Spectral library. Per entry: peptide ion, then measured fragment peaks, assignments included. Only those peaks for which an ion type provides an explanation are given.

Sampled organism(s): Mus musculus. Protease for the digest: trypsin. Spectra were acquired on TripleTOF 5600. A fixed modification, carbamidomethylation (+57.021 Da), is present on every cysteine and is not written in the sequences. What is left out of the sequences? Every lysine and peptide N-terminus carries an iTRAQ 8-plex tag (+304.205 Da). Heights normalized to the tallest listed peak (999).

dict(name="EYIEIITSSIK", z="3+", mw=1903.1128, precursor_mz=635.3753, mzs=[136.075,197.128,215.139,243.133,305.210,406.256,434.254,451.316,564.399,569.323,597.318,651.439,682.404,710.402,738.464,811.451,839.445,839.514,924.536,952.532,1065.620], intensities=[60,34,66,47,55,43,357,392,159,127,500,101,75,332,139,84,999,113,34,389,66], annotation=["Y immonium","int. IT-18","int. IT","int. IE","intact tag","a1","b1","y1","y2","a2","b2","y3","a3","b3","y4","a4","b4","y5","a5","b5","b6"])
Posterior probability: 99%

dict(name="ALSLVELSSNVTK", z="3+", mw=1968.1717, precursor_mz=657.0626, mzs=[201.121,305.209,376.247,451.312,489.326,552.362,558.351,576.361,671.435,689.444,788.515,917.553,939.534], intensities=[135,229,469,734,321,999,665,680,442,882,598,642,160], annotation=["int. LS","intact tag","b1","y1","b2","y2","b3-18","b3","b4-18","b4","b5","b6","y6"])
Posterior probability: 99%

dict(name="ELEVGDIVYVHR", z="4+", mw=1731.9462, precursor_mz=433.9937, mzs=[110.069,136.074,158.089,175.116,272.121,295.156,305.211,411.252,547.330,574.313,648.379,673.371,786.455,958.508], intensities=[500,722,251,294,264,318,999,277,234,884,222,572,314,277], annotation=["H immonium","Y immonium","y1-17","y1","int. VGD","y2-17","intact tag","y3","b2","y4","a3","y5","y6","y8"])
Posterior probability: 99%

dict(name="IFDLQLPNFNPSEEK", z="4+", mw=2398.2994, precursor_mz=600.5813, mzs=[212.103,262.116,263.101,359.171,390.299,418.292,451.317,473.216,562.346,565.360,580.360,680.389,691.385,709.412,793.468,796.431,875.477,893.491,921.537,1007.541,1034.612], intensities=[335,66,115,101,104,394,262,171,66,126,139,999,56,118,135,87,58,298,351,66,110], annotation=["int. PN","int. NF","int. FD","int. PNF","a1","b1","y1","int. PNFN","y2-18","b2","y2","b3","y3-18","y3","b4","y4","y5-18","y5","b5","y6","b6"])
Posterior probability: 99%